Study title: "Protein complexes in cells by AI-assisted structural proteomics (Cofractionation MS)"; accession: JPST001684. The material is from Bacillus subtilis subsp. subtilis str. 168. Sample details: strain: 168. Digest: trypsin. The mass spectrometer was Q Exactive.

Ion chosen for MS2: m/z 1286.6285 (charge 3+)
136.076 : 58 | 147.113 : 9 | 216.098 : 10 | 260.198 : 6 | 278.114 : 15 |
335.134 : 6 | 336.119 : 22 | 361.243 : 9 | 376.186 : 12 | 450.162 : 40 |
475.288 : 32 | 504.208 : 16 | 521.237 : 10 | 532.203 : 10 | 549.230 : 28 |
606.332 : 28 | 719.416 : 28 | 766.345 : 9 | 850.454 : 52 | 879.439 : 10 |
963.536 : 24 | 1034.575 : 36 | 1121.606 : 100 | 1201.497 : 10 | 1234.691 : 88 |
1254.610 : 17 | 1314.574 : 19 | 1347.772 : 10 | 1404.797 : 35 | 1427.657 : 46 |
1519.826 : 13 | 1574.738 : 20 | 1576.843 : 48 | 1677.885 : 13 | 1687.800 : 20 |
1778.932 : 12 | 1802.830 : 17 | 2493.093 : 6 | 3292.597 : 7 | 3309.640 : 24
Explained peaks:
- 147.113: y1 +K
- 260.198: y2 +L
- 361.243: y3 +T
- 475.288: y4 +N
- 606.332: y5 +M
- 719.416: y6 +L
- 850.454: y7 +M
- 963.536: y8 +I
- 1034.575: y9 +A
- 1121.606: y10 +S
- 1234.691: y11 +L
- 1347.772: y12 +L
- 1404.797: y13 +G
- 1519.826: y14 +D
- 1576.843: y15 +G
- 1677.885: y16 +T
- 1778.932: y17 +T
- 3309.640: y31
- 336.119: b3 +DGY
- 450.162: b4 +N
- 549.230: b5 +V
- 1201.497: b12
- 1314.574: b13 +L
- 1427.657: b14 +I
- 1574.738: b15 +F
- 1687.800: b16 +L
- 1802.830: b17 +D
- 3292.597: y31-NH3
- 532.203: b5-NH3
- 2493.093: b24-H2O
- 521.237: a5
- 216.098: internal-QS
- 278.114: internal-YN
- 335.134: internal-GYN
- 376.186: internal-FLD
- 136.076: Y immonium
Sequence: DGYNVGGEQSGHLIFLDYNTTGDGLLSAIMLMNTLK, 99%
Modifications: none
Molecular formula: C169H265N43O56S2
Matched intensity: 95%
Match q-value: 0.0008
Source protein: Phosphoglucosamine mutase (glmM, O34824)
Protein positions: 318-353
Residues the ladder does not order: D1-Y3, G6-H12, Y18-N19